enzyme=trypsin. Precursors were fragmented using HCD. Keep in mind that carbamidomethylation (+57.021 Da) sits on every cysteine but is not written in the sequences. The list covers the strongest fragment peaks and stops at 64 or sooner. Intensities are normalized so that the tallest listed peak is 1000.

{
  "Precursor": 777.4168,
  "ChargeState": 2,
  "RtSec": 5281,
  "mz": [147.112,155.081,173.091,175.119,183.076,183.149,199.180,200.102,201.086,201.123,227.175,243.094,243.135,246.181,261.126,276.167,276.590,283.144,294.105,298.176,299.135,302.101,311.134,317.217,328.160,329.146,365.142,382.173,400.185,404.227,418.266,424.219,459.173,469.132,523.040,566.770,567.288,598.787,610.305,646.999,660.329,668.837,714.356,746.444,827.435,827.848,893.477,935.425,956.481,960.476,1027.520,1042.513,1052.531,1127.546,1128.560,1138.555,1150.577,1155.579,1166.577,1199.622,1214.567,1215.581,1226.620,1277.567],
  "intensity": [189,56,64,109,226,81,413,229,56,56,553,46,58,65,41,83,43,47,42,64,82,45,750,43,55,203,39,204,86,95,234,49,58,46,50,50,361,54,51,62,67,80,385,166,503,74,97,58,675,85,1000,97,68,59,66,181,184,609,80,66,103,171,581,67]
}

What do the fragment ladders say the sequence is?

The neutral mass of the precursor (m/z 777.4168, 2+) is 1552.819 Da.

y-ion series, C-terminus onward, starting at 19.018 (water plus a proton):
y1 147.112: +128.094 = K
y2 246.181: +99.069 = V
y3 317.217: +71.036 = A
y4 418.266: +101.049 = T
y(n) 746.444: +328.178 = an unassigned stretch
y(n) 893.477: +147.033 = M(+15.99)
y(n) 1127.546: +234.069 = perhaps M(+15.99) + S (order unknown)
y(n) 1214.567: +87.021 = S
Remaining mass between the last y ion and MH+: 339.26 = an unassigned stretch

So far the sequence reads [339.26 Da]S[234.069 Da]M(+15.99)[328.178 Da]TAVK, with masses in place of the unread parts.

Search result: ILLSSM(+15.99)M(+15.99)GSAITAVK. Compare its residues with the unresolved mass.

ILL accounts for the 339.26 gap (calc. 339.252).
SM(+15.99) accounts for the 234.069 gap (calc. 234.067).
GSAI accounts for the 328.178 gap (calc. 328.175).
Its calculated mass is 1552.820 Da, and the precursor gives 1552.819.

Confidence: 99%
Fragment assignments: 147.112 is y1; 199.180 is a2; 227.175 is b2; 246.181 is y2; 317.217 is y3; 418.266 is y4; 598.787 is y12-H2O^2+; 746.444 is y8; 893.477 is y9; 1127.546 is y11; 1150.577 is y12-CH4SO; 1214.567 is y12
Likely also present: EAQAQAELFYQTR/2 at m/z 777.88, with 175.119 is y1; 201.086 is b2; 276.167 is y2; 329.146 is b3; 400.185 is b4; 404.227 is y3; 567.288 is y4; 714.356 is y5; 827.435 is y6; 956.481 is y7; 1027.520 is y8; 1155.579 is y9; 1226.620 is y10